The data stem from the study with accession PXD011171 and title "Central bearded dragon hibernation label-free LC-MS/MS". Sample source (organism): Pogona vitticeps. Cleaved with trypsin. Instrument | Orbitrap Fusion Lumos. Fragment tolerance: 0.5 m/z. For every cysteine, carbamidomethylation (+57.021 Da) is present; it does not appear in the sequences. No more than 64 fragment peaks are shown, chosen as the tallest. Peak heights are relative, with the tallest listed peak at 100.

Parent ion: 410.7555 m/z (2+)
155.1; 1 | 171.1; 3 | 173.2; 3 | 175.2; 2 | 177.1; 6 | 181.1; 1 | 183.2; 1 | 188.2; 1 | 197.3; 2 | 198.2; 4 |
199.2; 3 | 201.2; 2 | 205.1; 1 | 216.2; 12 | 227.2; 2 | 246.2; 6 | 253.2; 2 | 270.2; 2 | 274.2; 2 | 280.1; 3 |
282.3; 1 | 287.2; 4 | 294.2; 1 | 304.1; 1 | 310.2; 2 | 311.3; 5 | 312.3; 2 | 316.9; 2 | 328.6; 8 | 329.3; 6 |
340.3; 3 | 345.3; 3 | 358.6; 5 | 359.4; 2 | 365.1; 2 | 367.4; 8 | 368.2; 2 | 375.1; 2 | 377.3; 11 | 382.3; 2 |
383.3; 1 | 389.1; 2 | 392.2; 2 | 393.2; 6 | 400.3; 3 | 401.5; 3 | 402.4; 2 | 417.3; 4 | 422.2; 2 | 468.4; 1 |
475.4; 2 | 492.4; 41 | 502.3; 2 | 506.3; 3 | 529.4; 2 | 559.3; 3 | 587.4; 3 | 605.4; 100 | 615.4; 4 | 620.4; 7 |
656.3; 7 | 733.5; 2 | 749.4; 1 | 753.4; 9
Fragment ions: y2 at 246.2 | y3 at 345.3 | y4 at 492.4 | y5 at 605.4 | b2 at 216.2 | b3 at 329.3 | y5-H2O at 587.4 | b2-H2O at 198.2 | b3-H2O at 311.3
Best candidate: KSLFVAR
Assignment confidence: very low, 30%
Competing matches: KSFLVAR, very low, 30%; SKFLVAR, very low, 5%; something else, very low, 35%
Two adjacent residues could be the other way round.